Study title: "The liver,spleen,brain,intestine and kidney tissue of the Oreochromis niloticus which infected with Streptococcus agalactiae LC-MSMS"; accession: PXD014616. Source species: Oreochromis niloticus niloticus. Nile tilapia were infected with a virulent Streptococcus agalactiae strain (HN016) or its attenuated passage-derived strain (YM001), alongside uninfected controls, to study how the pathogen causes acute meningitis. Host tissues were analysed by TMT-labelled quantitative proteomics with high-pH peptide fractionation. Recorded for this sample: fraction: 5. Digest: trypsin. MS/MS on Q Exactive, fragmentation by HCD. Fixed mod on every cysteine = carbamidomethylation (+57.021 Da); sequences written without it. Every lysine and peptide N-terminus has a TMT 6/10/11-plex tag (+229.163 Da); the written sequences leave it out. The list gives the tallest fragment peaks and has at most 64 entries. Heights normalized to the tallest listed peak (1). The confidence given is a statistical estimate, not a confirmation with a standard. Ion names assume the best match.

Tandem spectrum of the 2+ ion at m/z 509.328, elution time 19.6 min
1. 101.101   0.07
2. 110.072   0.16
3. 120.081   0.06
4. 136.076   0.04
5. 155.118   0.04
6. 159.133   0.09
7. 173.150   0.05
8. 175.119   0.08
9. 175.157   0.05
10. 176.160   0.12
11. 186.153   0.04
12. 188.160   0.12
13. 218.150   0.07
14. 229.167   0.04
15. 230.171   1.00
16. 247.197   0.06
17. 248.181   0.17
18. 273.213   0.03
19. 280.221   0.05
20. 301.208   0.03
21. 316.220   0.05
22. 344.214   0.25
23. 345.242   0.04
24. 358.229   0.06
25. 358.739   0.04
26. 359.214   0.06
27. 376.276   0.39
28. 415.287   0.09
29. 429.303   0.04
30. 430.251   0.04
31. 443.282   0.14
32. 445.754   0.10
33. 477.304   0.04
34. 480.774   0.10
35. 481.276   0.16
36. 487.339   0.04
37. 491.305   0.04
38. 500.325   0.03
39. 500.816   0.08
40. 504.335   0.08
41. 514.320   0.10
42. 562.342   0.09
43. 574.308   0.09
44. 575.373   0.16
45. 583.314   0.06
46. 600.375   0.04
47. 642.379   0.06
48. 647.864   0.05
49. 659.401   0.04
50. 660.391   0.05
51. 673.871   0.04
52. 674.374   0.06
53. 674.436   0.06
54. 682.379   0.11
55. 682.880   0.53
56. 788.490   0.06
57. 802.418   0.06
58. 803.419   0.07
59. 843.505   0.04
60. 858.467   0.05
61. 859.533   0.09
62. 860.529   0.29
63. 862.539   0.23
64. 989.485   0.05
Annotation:
mz,ion
230.171,cleaved tag
376.276,y1+
575.373,y4+
443.282,b3+
514.320,b4+
415.287,a3+
504.335,y3+
500.816,prec-NH3++
642.379,b6+
273.213,a1+
301.208,b1+
500.325,prec-H2O++
Ranking:
  AAAAAGK: likely
Precursor neutral mass: 1016.641 Da